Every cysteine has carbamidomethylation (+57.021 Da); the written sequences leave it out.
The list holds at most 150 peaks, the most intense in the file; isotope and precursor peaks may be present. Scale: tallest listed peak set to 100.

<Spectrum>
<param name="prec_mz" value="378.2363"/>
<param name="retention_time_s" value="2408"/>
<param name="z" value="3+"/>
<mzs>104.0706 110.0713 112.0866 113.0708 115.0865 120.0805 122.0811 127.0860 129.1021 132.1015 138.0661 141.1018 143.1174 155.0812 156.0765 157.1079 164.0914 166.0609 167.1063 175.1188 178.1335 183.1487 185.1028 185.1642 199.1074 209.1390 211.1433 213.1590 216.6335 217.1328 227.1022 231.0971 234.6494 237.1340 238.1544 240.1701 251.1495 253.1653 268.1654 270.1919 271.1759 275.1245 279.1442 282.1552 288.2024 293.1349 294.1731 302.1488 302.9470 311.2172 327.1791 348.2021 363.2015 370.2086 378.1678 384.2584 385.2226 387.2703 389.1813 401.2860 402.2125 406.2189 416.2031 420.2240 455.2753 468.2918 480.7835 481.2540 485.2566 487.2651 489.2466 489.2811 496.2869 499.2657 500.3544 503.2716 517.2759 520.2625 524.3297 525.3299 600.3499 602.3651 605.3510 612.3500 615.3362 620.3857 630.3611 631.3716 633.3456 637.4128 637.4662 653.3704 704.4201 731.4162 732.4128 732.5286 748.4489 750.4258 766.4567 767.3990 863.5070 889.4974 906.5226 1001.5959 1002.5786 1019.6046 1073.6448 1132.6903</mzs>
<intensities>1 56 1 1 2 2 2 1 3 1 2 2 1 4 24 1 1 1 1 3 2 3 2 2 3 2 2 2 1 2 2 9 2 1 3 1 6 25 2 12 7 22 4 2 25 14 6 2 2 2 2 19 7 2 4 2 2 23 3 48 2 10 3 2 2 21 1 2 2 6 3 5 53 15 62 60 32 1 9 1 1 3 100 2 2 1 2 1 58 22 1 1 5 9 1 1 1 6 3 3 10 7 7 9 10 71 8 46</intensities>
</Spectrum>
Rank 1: IRPEHVLRL
Certainty: firm
Next best: none
Modified residues: none
Chemical formula: C51H89N17O12
Bonds covered: 8 of 8
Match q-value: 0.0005
From protein: Protein unc-119 homolog B (UNC119B, A6NIH7)
Location: 68-76
Observed mass: 1131.687 Da
Identified fragments: {"110.07": "immonium H", "112.09": "immonium R-NH3", "127.09": "b2-NH3++", "132.10": "y1", "175.12": "b3-H2O++", "185.16": "int. VL-CO", "199.11": "int. PE-CO", "209.14": "int. HV-CO", "213.16": "int. VL", "227.10": "int. PE", "237.13": "int. HV", "253.17": "b2-NH3", "270.19": "b2", "271.18": "y2-NH3", "288.20": "y2", "384.26": "y3-NH3", "401.29": "y3", "468.29": "a4", "496.29": "b4", "500.35": "y4", "520.26": "int. RPEH", "605.35": "a5", "615.34": "b5-H2O", "620.39": "y5-NH3", "633.35": "b5", "637.41": "y5", "732.41": "int. PEHVLR", "748.45": "y6-H2O", "766.46": "y6", "863.51": "y7", "1001.60": "b8", "1002.58": "y8-NH3", "1019.60": "y8", "1132.69": "parent"}

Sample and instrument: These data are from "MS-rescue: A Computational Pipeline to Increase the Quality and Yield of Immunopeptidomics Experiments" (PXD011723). The biological source of the sample is Homo sapiens. Sample details: strain: Jurkat; material: cells; health: T-cell acute lymphoblastic leukemia; treatment: lysis with sodium deoxycholate; dose: 0.25% (w/v); extract: HLA class I immunoprecipitation (W6/32); fraction: pooled odd fractions. The experiment did not involve protease digestion of the sample. Acquisition instrument: Orbitrap Fusion Lumos.